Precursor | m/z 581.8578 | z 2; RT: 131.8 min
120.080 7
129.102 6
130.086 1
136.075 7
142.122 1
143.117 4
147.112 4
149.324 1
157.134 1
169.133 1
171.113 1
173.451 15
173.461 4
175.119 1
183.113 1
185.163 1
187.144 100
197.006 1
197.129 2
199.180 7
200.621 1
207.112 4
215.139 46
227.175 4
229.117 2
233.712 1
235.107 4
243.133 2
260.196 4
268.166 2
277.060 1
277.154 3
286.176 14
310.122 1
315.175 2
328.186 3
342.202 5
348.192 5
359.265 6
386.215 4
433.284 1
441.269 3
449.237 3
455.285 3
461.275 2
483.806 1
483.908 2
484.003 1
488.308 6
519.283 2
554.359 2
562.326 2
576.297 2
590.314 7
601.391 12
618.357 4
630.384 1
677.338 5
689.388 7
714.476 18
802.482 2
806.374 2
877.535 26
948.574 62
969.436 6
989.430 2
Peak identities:
* 147.112 = y1
* 260.196 = y2
* 359.265 = y3
* 488.308 = y4
* 601.391 = y5
* 714.476 = y6
* 877.535 = y7
* 948.574 = y8
* 215.139 = b2
* 286.176 = b3
* 449.237 = b4
* 562.326 = b5
* 129.102 = y1-H2O
* 130.086 = y1-NH3
* 197.129 = b2-H2O
* 268.166 = b3-H2O
* 187.144 = a2
* 199.180 = internal LI-CO
* 207.112 = internal AY-CO
* 227.175 = internal LI
* 229.117 = internal EV
* 235.107 = internal AY
* 243.133 = internal IE
* 277.154 = internal YL
* 342.202 = internal IEV
* 348.192 = internal LAY
* 455.285 = internal LIEV
* 461.275 = internal LAYL
* 519.283 = internal YLIE
* 136.075 = Imm-Y
Proposed sequence: TLAYLIEVLK
Conf.: high
Modified residues: none
Elemental formula: C56H95N11O15
Calculated mass: 1161.7009 Da
Share of listed intensity explained: 78%
Bonds covered: 8 of 9
Observed mass: 1161.701 Da

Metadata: The digestion used trypsin. Measurements were performed with Orbitrap Fusion as the instrument.